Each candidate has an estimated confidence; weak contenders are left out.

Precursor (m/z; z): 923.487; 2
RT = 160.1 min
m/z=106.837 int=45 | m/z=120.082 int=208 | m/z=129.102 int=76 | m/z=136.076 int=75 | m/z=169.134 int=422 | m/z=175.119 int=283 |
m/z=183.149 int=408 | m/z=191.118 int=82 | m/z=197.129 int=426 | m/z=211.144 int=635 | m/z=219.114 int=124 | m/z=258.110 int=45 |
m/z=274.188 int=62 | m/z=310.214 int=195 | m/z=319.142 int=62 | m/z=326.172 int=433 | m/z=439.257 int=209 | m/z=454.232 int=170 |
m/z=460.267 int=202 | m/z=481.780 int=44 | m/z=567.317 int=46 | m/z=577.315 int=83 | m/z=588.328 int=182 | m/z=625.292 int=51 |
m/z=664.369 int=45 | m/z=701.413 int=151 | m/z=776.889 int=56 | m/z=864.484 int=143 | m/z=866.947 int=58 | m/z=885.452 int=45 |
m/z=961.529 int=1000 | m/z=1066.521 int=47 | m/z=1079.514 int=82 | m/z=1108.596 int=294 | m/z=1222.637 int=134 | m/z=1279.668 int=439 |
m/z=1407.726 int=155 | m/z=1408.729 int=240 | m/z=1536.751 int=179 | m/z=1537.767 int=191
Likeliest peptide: LPVEQGNFPYLQWVR - 0.99
Modified residues: none
Explained intensity: 91%
Backbone bonds with an ion: 14 of 14
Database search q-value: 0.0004
Taxon: Homo sapiens
Observed mass: 1844.959 Da
Fragment annotation: 120.082 immonium F; 136.076 immonium Y; 169.134 int(PV-CO); 175.119 y1; 183.149 a2; 197.129 int(PV); 211.144 b2; 258.110 int(EQ); 274.188 y2; 310.214 b3; 319.142 int(GNF); 326.172 int(PVE); 439.257 b4; 454.232 int(PVEQ); 460.267 y3; 567.317 b5; 588.328 y4; 701.413 y5; 864.484 y6; 866.947 y14++; 885.452 b8; 961.529 y7; 1108.596 y8; 1222.637 y9; 1279.668 y10; 1407.726 y11; 1408.729 y11 13C; 1536.751 y12; 1537.767 y12 13C

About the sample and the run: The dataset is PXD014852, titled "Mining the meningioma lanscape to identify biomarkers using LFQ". The sample was taken from Homo sapiens. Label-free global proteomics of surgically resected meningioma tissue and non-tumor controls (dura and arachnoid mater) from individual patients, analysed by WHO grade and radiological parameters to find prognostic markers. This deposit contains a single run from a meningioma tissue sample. Proteolysis: trypsin. The measurements used Q Exactive as the mass spectrometer and HCD for fragmentation.